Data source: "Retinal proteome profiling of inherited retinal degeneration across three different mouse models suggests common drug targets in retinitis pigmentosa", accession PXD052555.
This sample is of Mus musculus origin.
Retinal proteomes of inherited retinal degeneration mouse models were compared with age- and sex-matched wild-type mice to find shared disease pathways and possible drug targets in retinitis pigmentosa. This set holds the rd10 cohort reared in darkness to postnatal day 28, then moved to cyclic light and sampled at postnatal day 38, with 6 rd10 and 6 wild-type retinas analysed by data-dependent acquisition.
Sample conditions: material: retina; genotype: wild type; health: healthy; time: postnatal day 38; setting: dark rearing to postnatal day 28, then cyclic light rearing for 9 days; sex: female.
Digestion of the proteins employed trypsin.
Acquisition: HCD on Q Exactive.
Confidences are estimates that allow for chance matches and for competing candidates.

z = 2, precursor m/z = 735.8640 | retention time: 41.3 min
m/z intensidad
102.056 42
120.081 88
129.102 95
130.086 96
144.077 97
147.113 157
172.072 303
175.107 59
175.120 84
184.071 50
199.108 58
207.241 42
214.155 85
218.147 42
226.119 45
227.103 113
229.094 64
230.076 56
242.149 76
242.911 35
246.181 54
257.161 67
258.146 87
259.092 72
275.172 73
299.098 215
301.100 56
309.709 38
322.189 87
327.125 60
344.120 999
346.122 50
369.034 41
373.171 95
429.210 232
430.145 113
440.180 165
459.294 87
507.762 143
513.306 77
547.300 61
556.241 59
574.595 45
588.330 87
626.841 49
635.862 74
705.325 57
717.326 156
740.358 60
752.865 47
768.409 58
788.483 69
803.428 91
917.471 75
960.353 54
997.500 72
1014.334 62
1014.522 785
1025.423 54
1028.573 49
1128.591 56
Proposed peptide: (+57.02)-GGGDLPNSQEALQK
Chance of being right: 70%
Precursor neutral mass: 1469.713 Da
Fragment matches: b4 344.12, y9 1014.52, b2 172.07, y1 147.11, y9^2 507.76, a2 144.08, y1-NH3 130.09, y1-H2O 129.10, y7 803.43, y4 459.29, y5 588.33, y2-NH3 258.15, int(LQ-CO) 214.16, int(LQ) 242.15, y8 917.47, y2 275.17, y9-NH3 997.50, y2-H2O 257.16, b3 229.09, int(GGD) 230.08, E immonium 102.06